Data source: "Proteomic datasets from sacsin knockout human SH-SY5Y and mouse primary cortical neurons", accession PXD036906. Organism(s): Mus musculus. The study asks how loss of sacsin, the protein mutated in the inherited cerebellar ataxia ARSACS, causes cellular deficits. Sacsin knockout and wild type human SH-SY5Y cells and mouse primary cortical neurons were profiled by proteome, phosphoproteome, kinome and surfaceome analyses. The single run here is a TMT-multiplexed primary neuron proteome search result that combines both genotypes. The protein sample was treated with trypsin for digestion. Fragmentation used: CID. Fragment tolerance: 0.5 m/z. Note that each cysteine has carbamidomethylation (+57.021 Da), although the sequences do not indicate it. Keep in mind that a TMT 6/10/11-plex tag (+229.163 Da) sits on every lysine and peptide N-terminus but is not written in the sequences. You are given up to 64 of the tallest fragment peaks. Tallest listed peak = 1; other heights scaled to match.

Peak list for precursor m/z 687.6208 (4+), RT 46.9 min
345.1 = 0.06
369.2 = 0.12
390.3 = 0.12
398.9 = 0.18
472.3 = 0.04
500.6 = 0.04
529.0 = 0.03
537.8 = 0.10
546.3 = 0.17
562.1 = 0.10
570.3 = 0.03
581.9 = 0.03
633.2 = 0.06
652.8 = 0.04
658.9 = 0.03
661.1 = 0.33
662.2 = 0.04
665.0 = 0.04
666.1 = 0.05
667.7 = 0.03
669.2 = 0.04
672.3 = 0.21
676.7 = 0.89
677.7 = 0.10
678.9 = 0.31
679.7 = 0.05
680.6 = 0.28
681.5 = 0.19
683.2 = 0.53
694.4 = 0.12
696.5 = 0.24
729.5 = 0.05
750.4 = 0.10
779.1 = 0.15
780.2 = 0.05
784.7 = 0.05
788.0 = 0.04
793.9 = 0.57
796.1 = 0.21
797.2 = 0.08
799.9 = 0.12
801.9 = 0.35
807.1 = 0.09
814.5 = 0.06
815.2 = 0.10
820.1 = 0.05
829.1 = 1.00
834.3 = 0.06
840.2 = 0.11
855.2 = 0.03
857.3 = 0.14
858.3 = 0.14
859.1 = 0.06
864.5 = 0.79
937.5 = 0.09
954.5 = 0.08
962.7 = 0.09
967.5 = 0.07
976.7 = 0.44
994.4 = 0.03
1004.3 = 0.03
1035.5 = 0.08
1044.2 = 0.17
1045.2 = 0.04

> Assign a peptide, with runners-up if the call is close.
DGCVPVFQVRPTAPPTPSSRPPR [99%]

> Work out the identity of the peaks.
mz,ion
369.2,y3
796.1,y7
398.9,y7^2+
994.4,y9
546.3,y10^2+
680.6,y13^2+
1044.2,y19^2+
696.5,y19^3+
801.9,y22^3+
345.1,b1
562.1,b3
661.1,b4
857.3,b6
1004.3,b7
694.4,b10^2+
829.1,b13^2+
976.7,b16^2+
793.9,b20^3+ or b12^2+
683.2,precursor-H2O^4+
662.2,b4 isotope
797.2,y7 isotope

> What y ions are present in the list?
y3, y7, y9, y10, y13, y19 and y22.

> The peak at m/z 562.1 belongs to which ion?
The ion b3 accounts for m/z 562.1: the first 3 residues (DGC), charge 1+.